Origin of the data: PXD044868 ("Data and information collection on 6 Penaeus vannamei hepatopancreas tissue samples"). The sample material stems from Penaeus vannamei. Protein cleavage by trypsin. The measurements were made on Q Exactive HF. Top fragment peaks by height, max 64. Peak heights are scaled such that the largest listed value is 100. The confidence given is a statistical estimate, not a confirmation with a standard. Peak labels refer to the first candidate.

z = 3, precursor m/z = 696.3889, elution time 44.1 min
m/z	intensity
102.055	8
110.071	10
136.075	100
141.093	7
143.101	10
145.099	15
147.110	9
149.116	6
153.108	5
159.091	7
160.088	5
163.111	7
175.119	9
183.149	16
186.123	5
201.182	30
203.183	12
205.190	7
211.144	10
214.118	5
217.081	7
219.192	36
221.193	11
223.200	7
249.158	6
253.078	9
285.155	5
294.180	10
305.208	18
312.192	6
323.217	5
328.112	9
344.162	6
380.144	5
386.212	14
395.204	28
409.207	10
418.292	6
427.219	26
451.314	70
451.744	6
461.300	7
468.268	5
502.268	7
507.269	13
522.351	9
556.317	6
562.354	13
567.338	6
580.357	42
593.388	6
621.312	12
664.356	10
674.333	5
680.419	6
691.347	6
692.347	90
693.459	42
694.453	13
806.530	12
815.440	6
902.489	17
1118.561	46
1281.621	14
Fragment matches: 451.314 -> y1 | 580.357 -> y2 | 806.530 -> y4 | 507.269 -> b2 | 621.312 -> b4 | 692.347 -> b5 | 902.489 -> b7 | 1118.561 -> b9 | 1281.621 -> b10 | 562.354 -> y2-H2O | 674.333 -> b5-H2O | 664.356 -> a5 | 183.149 -> internal-PI-CO | 211.144 -> internal-PI | 217.081 -> internal-TD | 294.180 -> internal-PIT-H2O | 312.192 -> internal-PIT | 380.144 -> internal-TDY | 427.219 -> internal-PITD | 102.055 -> imm E | 136.075 -> imm Y
Sequence: (itraq8)-SDGGAPITDYIIEK(itraq8), high
Modifications: an iTRAQ 8-plex tag on the N-terminus and an iTRAQ 8-plex tag on K14
Formula: C79[13C]14H151N21[15N]2O30
Calculated mass: 2086.1408 Da
Mass error: +2.0 ppm
Explained intensity: 55%
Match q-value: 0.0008
From protein: Projectin (C7M84_009914, A0A423T5F8)
Protein's organism: Penaeus vannamei
Neutral mass: 2086.145 Da
Order taken from the database: S1-D2, P6-I7, T8-D9